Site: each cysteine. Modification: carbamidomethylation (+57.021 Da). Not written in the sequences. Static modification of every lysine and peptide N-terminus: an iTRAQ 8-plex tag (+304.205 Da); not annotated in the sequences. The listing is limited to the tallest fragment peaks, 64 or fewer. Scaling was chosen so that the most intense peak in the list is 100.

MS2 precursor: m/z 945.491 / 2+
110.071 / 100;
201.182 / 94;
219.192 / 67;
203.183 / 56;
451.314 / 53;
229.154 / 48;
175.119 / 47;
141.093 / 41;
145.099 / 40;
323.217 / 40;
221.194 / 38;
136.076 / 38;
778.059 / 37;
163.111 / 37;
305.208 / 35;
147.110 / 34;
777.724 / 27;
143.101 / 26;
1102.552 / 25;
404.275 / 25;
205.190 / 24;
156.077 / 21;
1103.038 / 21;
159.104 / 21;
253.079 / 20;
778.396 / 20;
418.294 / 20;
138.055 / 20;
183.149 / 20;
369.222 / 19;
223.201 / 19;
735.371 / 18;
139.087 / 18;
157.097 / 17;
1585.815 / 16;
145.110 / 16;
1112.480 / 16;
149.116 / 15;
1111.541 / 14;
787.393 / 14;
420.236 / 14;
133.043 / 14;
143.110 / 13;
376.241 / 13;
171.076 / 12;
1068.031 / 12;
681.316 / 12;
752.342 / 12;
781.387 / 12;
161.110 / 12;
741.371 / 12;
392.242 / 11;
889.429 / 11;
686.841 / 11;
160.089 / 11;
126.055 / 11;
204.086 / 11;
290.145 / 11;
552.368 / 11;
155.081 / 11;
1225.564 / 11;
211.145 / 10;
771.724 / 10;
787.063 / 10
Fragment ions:
133.043,immonium C(cam)
392.242,b1
451.314,y1
552.368,y2
681.316,b3
741.371,y10-NH3^2
752.342,b4
1112.480,b7
1225.564,b8
Proposed peptide: SCEAACELLTK
Probability: 0.90
Competing matches: -
Theoretical neutral mass: 1888.9848 Da
Matched intensity: 10%
Bonds covered: 7 of 10
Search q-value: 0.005
Observed mass: 1888.967 Da

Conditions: Species sampled: Penaeus vannamei. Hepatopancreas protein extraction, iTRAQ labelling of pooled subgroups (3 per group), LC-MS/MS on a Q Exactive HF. Digestion: trypsin. Note that the instrument was Q Exactive HF.